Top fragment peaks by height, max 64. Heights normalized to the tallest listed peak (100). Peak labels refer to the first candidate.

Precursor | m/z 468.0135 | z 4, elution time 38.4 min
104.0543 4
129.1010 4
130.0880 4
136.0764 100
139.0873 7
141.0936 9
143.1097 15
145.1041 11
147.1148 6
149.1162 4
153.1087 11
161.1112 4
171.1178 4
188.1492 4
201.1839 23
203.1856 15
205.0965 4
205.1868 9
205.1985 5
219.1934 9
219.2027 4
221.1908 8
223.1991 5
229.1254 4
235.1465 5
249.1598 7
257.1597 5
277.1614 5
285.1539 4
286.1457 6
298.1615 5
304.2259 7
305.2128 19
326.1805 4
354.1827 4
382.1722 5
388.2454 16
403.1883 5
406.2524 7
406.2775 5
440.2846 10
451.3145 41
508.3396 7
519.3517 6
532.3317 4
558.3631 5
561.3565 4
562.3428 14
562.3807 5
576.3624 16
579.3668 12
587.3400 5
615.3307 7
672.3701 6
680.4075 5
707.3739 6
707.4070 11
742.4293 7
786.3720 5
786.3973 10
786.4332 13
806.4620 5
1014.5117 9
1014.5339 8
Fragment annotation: 136.0764 imm Y, 285.1539 int GGGL, 440.2846 a1, 451.3145 y1, 561.3565 y2-H2O, 562.3428 y2-NH3, 579.3668 y2, 587.3400 a2, 615.3307 b2, 672.3701 b3, 742.4293 y3, 786.3973 b5, 1014.5117 b7
Match: [+304.2054]-YFGGGLDLYQK[+304.2054], almost certain
Calculated monoisotopic mass: 1868.0294 Da
Intensity explained: 38%
Bonds covered: 7 of 10
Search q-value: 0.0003
Protein: Ribonuclease T2 (RNASET2, A0ABI7YUC1)
Position in protein: 161-171
Neutral mass: 1868.025 Da

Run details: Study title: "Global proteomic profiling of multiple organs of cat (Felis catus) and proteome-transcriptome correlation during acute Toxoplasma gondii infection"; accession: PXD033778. Taxonomy: Felis catus. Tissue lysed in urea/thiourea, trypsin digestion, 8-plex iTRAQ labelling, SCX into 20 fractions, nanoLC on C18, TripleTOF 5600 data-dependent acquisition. Sample conditions: time: 7 days post-infection. Digestion of the proteins employed trypsin. Run on TripleTOF 5600.